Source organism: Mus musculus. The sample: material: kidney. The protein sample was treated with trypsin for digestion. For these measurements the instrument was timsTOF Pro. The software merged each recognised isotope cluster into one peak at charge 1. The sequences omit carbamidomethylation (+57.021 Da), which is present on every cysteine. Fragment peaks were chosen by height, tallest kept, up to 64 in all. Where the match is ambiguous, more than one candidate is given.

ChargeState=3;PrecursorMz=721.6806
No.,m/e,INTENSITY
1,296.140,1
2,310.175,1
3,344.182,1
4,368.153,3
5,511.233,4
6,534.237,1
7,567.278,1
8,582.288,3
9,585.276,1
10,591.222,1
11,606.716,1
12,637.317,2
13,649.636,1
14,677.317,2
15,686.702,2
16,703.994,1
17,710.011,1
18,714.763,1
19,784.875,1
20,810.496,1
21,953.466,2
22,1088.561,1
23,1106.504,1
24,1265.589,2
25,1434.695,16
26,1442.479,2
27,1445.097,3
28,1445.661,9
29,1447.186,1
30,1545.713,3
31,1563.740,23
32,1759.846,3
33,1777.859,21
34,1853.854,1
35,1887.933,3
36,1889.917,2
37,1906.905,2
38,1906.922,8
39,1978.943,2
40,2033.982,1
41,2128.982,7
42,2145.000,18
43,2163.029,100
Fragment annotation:
310.18 y2
368.15 b4-18
567.28 y9(2+)
582.29 b5-18
953.47 y15(2+)
1434.70 y12
1545.71 y13-18
1563.74 y13
1759.85 y14-18
1777.86 y14
1853.85 b16
1887.93 y15-18
2033.98 y17
2163.03 p
Peptide: EGAQK(hib)EGLMLDSHEELYK
Confidence in the match: low, 40%
Precursor neutral mass: 2162.020 Da